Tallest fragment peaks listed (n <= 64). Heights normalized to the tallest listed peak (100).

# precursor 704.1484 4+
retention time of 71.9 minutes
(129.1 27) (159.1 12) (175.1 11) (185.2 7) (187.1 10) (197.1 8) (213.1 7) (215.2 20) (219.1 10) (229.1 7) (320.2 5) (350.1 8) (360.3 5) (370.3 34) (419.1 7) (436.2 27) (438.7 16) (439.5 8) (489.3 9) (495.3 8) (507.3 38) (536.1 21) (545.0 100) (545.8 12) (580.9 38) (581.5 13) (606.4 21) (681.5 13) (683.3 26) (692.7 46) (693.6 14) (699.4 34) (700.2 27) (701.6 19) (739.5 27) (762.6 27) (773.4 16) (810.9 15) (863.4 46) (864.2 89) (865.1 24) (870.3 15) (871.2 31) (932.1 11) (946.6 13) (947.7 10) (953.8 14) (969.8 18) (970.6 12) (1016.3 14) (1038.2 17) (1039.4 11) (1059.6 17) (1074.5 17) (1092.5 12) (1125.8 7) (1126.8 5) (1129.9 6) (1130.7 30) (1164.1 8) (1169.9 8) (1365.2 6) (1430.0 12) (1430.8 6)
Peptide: SSRLEELMKPLKVVDPDHPLAALVR (high)
PTMs: none
Mass error: +0.4 ppm
Bonds covered: 7 of 24
Organism: Mus musculus
Measured neutral mass: 2812.564 Da
Residues the ladder does not order: S1-M8, P10-K12, V13-D15, P16-D17, P19-L20, A21-R25
Explained peaks:
(129.1 27)[?] (159.1 12)[?] (175.1 11)[y1 or b2] (185.2 7)[?] (187.1 10)[?] (197.1 8)[?] (213.1 7)[?] (215.2 20)[?] (219.1 10)[?] (229.1 7)[?] (320.2 5)[?] (350.1 8)[?] (360.3 5)[?] (370.3 34)[y7^2 or y3-NH3] (419.1 7)[?] (436.2 27)[?] (438.7 16)[y8^2] (439.5 8)[?] (489.3 9)[?] (495.3 8)[?] (507.3 38)[?] (536.1 21)[?] (545.0 100)[y10^2] (545.8 12)[?] (580.9 38)[y16^3] (581.5 13)[?] (606.4 21)[?] (681.5 13)[?] (683.3 26)[?] (692.7 46)[?] (693.6 14)[?] (699.4 34)[?] (700.2 27)[?] (701.6 19)[y13^2] (739.5 27)[y7] (762.6 27)[b20^3] (773.4 16)[?] (810.9 15)[?] (863.4 46)[b15^2] (864.2 89)[?] (865.1 24)[?] (870.3 15)[y16^2] (871.2 31)[?] (932.1 11)[?] (946.6 13)[b8] (947.7 10)[b8 13C] (953.8 14)[?] (969.8 18)[b17^2] (970.6 12)[?] (1016.3 14)[?] (1038.2 17)[b18^2] (1039.4 11)[?] (1059.6 17)[?] (1074.5 17)[b9] (1092.5 12)[?] (1125.8 7)[?] (1126.8 5)[?] (1129.9 6)[?] (1130.7 30)[?] (1164.1 8)[?] (1169.9 8)[b21-H2O^2] (1365.2 6)[?] (1430.0 12)[?] (1430.8 6)[?]

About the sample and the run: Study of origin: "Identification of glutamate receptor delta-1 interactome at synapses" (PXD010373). Taxon: Mus musculus. Recorded for this sample: strain: Swiss; material: brain synaptic membrane fraction; time: postnatal day 15; extract: immunoprecipitation, on-bead tryptic digest. Peptides were produced with trypsin as the protease. Fragmentation by HCD; spectra measured on Orbitrap Fusion Lumos. Low-resolution MS/MS; allow 0.5 m/z on fragment masses.